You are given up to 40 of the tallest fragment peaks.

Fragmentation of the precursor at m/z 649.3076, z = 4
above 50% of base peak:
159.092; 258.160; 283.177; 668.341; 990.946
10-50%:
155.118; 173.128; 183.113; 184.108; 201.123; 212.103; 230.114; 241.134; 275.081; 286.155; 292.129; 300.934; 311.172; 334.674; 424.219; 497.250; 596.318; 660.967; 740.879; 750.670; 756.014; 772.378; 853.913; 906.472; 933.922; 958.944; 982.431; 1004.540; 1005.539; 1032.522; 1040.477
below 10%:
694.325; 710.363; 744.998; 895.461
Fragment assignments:
424.219  y(4)
668.341  y(6) +PF
334.674  y(6)++
895.461  y(8) +QV
1032.522  y(9) +H
772.378  y(13)++
853.913  y(14)++ +Y
933.922  y(15)++ +C[Carbamidomethyl]
990.946  y(16)++ +N
660.967  y(16)+++
1040.477  y(17)++ +V
756.014  y(18)+++ +W
230.114  b(3) +AGT
958.944  y(16)-CH4SO++
982.431  y(16)-NH3++
212.103  b(3)-H2O
311.172  b(4)-H2O
497.250  b(5)-H2O
596.318  b(6)-H2O
710.363  b(7)-H2O
173.128  internal TV-CO
183.113  internal TV-H2O
201.123  internal TV
258.160  internal VW-CO
275.081  internal NC[Carbamidomethyl]
286.155  internal VW
159.092  imm W
Candidate peptides: {"AGTVWVNC[Carbamidomethyl]YNM[Oxidation]LHHQVPFGGYK": "very high, 99%"}
Molecular formula: C118H168N32O31S2 | Mass error: +0.7 ppm | Matched intensity: 77% | Cleavages seen: 11 of 21 | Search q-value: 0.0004 | Residues whose order the peaks leave open: A1-T3, N10-H13, Q15-V16, P17-F18, G19-K22

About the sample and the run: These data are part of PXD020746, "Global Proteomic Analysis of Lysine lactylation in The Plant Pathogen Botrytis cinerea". The proteins were cleaved with trypsin. Run on Q Exactive HF, fragmented with HCD.